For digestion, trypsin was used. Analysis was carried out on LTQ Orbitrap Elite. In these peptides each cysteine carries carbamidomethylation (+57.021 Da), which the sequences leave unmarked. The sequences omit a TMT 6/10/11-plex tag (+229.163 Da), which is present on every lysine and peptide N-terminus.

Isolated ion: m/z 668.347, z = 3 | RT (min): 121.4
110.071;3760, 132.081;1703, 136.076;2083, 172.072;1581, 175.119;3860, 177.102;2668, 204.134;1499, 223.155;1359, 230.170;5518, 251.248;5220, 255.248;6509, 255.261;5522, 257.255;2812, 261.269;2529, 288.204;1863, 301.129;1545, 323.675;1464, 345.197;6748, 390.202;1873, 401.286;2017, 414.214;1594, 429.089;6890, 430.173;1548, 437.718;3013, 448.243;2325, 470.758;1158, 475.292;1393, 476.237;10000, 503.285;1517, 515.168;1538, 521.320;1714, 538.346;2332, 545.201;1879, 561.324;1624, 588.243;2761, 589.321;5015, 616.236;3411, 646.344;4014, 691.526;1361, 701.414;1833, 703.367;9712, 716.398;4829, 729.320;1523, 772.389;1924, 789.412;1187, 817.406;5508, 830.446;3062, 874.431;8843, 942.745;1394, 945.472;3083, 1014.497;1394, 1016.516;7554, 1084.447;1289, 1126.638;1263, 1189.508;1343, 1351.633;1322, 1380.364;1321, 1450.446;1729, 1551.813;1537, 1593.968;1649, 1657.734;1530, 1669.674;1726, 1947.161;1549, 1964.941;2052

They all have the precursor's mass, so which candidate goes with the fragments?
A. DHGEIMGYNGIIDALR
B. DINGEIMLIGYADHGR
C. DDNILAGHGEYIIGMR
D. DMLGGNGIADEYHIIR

Chosen: D (DMLGGNGIADEYHIIR).

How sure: 0.99
Interpreted peaks: immonium H 110.071, immonium Y 136.076, int. GN 172.072, y1 175.119, tag ion 230.170, y2 288.204, int. YH 301.129, b1 345.197, y3 401.286, int. YHI 414.214, int. EYH 430.173, a2 448.243, b2 476.237, y4-NH3 521.320, y4 538.346, int. DEYH 545.201, a3 561.324, b3 589.321, b4 646.344, y5 701.414, b5 703.367, a6 789.412, b6 817.406, y6 830.446, b7 874.431, y7 945.472, y8 1016.516